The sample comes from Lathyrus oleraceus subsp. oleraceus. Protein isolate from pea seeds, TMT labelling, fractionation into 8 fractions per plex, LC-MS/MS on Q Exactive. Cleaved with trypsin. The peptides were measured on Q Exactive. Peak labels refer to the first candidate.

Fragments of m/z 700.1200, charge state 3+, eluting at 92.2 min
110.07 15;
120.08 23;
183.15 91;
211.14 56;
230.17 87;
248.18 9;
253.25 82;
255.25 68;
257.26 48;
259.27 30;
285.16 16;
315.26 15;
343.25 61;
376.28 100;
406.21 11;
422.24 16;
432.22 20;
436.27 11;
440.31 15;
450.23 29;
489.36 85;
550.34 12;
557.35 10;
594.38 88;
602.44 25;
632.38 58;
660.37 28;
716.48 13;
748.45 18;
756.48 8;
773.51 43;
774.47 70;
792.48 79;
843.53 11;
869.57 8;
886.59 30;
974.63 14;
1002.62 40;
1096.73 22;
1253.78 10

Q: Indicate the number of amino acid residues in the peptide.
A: Its length is 16 residues.

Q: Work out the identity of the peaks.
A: y(1) = 376.28, internal PL-CO = 183.15, b(4) = 594.38, intact tag = 230.17, y(2) = 489.36, b(6) = 792.48, b(6)-H2O = 774.47, b(1) = 343.25, internal PL = 211.14, y(5) = 773.51, b(8) = 1002.62, y(6) = 886.59, internal PPGPT = 450.23, y(3) = 602.44, y(8) = 1096.73, internal IGN = 285.16, a(1) = 315.26, b(2) = 440.31, a(8) = 974.63, y(4) = 716.48, y(5)-NH3 = 756.48, y(6)-NH3 = 869.57

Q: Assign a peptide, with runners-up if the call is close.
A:
- (+229.16)-LPPGPTPLPIIGNLLK(+229.16): 99%

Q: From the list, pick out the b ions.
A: b1, b2, b4, b6 and b8.

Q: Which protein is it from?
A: Cytochrome P450 (KIW84_044693, A0A9D5AT98, Pisum sativum), residues 40 to 55.

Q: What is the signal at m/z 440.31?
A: Peak m/z 440.31 -> b(2): the first 2 residues (LP), charge 1+.

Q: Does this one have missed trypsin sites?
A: Missed sites: 0.